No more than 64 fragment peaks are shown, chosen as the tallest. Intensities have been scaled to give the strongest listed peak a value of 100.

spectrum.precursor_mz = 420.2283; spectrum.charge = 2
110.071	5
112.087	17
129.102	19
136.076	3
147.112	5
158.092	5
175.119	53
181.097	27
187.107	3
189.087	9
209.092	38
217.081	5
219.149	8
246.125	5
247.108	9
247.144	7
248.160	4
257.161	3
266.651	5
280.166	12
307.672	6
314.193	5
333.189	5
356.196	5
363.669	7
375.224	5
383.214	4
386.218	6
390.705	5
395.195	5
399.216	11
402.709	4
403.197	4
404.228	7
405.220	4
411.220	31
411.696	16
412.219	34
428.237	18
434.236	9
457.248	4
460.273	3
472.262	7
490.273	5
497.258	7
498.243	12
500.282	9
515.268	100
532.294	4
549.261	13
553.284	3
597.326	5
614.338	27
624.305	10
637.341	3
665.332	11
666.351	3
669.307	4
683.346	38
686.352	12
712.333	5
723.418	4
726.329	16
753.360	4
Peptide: [Gln->pyro-Glu]-QPVSNRR (prob. 0.90)
Modified residues: cyclisation to pyroglutamate on the N-terminus
Formula: C34H58N14O11
Theoretical neutral mass: 838.4409 Da
Precursor error: +1.3 ppm
Measured neutral mass: 838.442 Da
Residues whose order the peaks leave open: Q1-P2, N5-R6
Matched peaks: y4-NH3 (515.268); y1 (175.119); b2 (209.092); parent-H2O++ (411.220); a2 (181.097); y5-NH3 (614.338); y3-NH3 (428.237); R-NH3 immonium (112.087); a3 (280.166); b6 (665.332); y5-NH3++ (307.672); y1-NH3 (158.092); y2-NH3 (314.193); y4++ (266.651); y6-NH3++ (356.196); b4 (395.195); int(VSNR) (457.248); y4 (532.294); int(VS) (187.107); a6 (637.341)

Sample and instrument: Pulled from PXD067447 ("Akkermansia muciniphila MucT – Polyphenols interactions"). Source species: Akkermansia muciniphila ATCC BAA-835. Conditions of this sample: strain: MucT (ATCC BAA-835); material: cells; medium: basal medium; treatment: vehicle control; time: 12 h. Digest: trypsin. Instrument: Orbitrap Exploris 480; fragmentation: HCD.